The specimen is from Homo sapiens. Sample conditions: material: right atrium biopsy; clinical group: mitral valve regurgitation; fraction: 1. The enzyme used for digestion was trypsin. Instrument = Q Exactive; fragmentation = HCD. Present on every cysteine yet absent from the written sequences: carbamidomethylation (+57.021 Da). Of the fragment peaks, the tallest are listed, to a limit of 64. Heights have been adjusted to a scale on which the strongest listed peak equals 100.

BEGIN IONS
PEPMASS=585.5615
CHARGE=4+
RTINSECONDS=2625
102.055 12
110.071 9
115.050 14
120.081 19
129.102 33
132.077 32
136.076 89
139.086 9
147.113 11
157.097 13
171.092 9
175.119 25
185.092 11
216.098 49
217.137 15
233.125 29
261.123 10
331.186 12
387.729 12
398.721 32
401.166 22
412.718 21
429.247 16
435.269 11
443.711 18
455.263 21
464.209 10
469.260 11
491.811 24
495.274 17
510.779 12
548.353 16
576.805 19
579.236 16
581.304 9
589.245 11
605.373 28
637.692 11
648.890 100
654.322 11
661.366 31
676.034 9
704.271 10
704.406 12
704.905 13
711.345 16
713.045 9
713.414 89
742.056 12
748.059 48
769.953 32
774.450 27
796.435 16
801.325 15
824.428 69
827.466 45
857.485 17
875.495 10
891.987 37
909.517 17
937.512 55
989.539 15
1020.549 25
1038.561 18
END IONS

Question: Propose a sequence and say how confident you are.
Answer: PSEDKEDIESNLLRPTGVALR
Confidence in the match: very high
Not ruled out: none found

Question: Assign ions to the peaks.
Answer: 102.055 is Imm-E, 157.097 is a2, 175.119 is y1, 185.092 is b2, 401.166 is b7^2+, 435.269 is y8^2+, 491.811 is y9^2+, 548.353 is y10^2+, 581.304 is precursor-NH3^4+, 605.373 is y11^2+, 637.692 is y17^3+, 648.890 is y12^2+, 676.034 is y18^3+, 704.406 is y13-H2O^2+, 704.905 is y13-NH3^2+, 713.414 is y13^2+, 748.059 is y20^3+, 769.953 is y14^2+, 801.325 is b7, 827.466 is y15^2+, 891.987 is y16^2+

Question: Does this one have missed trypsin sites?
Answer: Missed after K5; count 1.

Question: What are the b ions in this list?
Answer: b2 and b7.

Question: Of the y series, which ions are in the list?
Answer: y1, y8, y9, y10, y11, y12, y13, y14, y15, y16, y17, y18 and y20.

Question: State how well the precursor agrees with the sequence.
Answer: The calculated value is m/z 585.5605, and the resulting error is +1.7 ppm.